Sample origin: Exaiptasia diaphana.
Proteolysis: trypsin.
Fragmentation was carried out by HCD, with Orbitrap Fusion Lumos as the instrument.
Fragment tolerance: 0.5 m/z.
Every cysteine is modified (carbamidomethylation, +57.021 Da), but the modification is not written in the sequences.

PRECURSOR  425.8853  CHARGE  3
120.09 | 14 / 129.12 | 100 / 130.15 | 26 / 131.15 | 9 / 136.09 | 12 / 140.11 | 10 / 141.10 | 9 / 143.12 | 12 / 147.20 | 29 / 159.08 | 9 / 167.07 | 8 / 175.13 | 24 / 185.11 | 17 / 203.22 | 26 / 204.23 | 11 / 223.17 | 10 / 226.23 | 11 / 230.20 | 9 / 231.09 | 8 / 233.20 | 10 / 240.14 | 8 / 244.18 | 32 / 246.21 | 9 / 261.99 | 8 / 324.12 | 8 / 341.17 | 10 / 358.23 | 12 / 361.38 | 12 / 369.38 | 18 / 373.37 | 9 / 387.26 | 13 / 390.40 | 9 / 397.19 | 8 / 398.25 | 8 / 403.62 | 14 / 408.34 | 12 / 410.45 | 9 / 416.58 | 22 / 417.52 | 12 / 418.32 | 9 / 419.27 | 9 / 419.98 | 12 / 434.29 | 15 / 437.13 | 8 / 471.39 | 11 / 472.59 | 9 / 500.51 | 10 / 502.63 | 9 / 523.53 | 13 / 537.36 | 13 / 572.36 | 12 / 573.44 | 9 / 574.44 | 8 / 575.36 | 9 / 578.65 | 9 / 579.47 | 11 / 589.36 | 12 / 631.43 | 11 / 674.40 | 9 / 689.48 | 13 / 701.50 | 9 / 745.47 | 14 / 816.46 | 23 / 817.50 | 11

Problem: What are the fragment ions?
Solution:
129.12: y1-H2O
147.20: y1
244.18: y2
341.17: y3-NH3
358.23: y3
471.39: y4
523.53: y9++
572.36: y5
575.36: b5
701.50: y6
816.46: y7
817.50: y7 M+1

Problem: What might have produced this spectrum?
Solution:
- TETKDETLNPK | very high

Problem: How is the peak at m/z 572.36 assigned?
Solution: You are looking at y5 at m/z 572.36, which corresponds to the last 5 residues (TLNPK), charge 1+.

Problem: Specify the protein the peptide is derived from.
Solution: Uncharacterized protein (A0A913XK37), residues 359 to 369 (shared; other genes: 2).